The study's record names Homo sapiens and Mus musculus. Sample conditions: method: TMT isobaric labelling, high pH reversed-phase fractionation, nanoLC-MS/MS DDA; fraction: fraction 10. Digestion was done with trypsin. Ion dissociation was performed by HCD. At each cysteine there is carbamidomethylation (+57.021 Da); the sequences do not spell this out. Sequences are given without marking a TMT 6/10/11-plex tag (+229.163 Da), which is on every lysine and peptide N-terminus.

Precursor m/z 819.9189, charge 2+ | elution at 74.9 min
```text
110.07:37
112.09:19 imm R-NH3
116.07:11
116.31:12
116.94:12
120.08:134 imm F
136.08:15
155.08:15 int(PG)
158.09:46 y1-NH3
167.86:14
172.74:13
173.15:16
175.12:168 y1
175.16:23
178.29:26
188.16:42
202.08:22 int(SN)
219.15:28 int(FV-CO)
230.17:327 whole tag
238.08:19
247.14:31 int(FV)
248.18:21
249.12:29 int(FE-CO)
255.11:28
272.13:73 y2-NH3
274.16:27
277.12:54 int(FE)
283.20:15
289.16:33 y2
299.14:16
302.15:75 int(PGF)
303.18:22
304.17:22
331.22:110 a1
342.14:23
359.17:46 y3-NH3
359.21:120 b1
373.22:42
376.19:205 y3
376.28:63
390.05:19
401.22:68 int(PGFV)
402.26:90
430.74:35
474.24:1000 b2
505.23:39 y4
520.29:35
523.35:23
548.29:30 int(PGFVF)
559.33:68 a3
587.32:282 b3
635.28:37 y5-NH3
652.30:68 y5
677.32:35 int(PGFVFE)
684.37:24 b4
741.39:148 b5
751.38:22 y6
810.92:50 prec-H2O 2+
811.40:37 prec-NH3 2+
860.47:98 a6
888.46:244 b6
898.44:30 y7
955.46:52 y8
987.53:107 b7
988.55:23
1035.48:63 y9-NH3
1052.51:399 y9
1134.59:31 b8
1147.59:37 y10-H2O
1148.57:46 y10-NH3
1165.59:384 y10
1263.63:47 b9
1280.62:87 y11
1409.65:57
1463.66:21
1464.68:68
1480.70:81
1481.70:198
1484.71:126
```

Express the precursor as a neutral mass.
Result 1637.823 Da; calc: (m/z − 1.00728) × 2.

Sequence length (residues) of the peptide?
Peptide length = 12 residues.

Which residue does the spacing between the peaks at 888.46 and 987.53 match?
Difference 99.07, in line with valine (V) (residue mass 99.07).

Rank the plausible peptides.
* EDLPGFVFESNR (very strong, 99%)

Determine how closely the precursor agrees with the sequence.
Against the calculated m/z of 819.9199, the error is -1.2 ppm.

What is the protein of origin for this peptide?
E3 ubiquitin-protein ligase HECTD1 (HECTD1, Q9ULT8, Homo sapiens), residues 783 to 794 (shared; other genes: 1).

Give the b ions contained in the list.
b1, b2, b3, b4, b5, b6, b7, b8 and b9.

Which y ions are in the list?
y1, y2, y3, y4, y5, y6, y7, y8, y9, y10 and y11.